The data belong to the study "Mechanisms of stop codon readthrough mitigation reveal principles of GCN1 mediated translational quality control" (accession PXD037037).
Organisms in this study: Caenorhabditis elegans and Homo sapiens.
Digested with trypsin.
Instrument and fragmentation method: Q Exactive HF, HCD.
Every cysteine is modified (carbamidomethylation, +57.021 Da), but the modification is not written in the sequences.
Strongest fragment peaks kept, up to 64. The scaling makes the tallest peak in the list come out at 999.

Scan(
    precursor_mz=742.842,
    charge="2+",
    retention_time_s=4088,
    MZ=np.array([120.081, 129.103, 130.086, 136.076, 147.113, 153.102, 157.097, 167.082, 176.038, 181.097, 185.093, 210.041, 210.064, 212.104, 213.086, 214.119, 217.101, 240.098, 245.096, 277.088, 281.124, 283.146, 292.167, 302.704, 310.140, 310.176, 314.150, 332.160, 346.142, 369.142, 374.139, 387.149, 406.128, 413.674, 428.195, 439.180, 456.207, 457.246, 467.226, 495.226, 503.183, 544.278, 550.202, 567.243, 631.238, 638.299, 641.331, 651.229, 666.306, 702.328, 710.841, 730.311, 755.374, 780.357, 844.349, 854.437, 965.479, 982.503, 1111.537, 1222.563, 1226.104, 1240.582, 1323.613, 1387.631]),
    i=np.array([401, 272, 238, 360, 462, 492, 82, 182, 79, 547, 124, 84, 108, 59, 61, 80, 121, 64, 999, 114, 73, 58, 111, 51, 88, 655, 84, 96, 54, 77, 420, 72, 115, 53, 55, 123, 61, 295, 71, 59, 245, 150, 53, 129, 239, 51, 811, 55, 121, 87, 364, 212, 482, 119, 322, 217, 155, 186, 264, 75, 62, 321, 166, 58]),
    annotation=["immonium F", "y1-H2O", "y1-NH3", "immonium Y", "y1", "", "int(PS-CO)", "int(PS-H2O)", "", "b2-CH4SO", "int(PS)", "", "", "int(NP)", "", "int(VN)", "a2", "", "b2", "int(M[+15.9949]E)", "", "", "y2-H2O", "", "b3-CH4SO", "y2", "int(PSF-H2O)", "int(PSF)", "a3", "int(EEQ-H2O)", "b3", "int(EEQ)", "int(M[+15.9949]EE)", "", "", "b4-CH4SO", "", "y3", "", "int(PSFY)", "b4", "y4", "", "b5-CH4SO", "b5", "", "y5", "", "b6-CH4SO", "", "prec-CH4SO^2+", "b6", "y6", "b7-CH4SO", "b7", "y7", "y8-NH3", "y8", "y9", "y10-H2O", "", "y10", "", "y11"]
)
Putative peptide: PM[+15.9949]EEQVNPSFYK
Assignment confidence: very likely, 90%
Alternatives: P[+15.9949]MEEQVNPSFYK [long shot, 10%]
Formula: C66H97N15O22S
Calculated monoisotopic mass: 1483.6653 Da
Explained intensity: 86%
Bond coverage: 11 of 11
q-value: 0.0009
Protein: Glutamate dehydrogenase (gdh-1, Q23621)
Measured neutral mass: 1483.669 Da
Residues whose order the peaks leave open: none